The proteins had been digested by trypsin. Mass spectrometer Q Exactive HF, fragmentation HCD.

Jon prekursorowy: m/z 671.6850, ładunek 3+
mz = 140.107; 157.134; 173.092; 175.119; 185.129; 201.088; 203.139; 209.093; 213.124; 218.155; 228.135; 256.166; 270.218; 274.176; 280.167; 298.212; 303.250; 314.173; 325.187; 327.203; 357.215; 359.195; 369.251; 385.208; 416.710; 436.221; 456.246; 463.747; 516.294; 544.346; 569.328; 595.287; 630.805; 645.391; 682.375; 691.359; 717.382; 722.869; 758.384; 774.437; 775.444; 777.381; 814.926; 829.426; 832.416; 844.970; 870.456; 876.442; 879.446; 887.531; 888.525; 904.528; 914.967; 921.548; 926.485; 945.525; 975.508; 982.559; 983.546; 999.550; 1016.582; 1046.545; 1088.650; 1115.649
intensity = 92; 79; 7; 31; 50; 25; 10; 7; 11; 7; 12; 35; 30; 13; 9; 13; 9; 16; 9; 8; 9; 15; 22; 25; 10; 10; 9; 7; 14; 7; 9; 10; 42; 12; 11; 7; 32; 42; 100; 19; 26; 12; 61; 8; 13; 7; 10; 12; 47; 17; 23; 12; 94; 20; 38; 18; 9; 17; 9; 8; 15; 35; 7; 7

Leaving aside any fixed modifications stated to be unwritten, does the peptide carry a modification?
Yes, the peptide is modified: propionylation on K7.

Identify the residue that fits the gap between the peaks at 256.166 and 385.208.
The interval measures 129.042 and matches glutamate (E), residue mass 129.043.

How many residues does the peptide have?
Peptide length = 18 residues.

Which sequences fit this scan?
ALAEIAK[+56.0262]AELDDTPMRGR (probable, 90%)

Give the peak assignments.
[(157.134, "a2"), (173.092, "int(AE-CO)"), (175.119, "y1"), (185.129, "b2"), (201.088, "int(AE)"), (256.166, "b3"), (314.173, "int(LAE)"), (327.203, "int(AK[+56.0262]A)"), (357.215, "a4"), (359.195, "y6^2"), (369.251, "int(IAK[+56.0262])"), (385.208, "b4"), (416.710, "y7^2"), (456.246, "int(AK[+56.0262]AE)"), (569.328, "b6"), (595.287, "y10^2"), (630.805, "y11^2"), (717.382, "y6"), (722.869, "y12^2"), (758.384, "y13^2"), (814.926, "y14^2"), (832.416, "y7"), (879.446, "y15^2"), (914.967, "y16^2")]

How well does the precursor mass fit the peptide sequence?
Calculated m/z: 671.6860; error: -1.4 ppm.

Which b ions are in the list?
b2, b3, b4 and b6.

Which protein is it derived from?
Splicing factor, proline- and glutamine-rich (SFPQ, P23246), residues 343 to 360.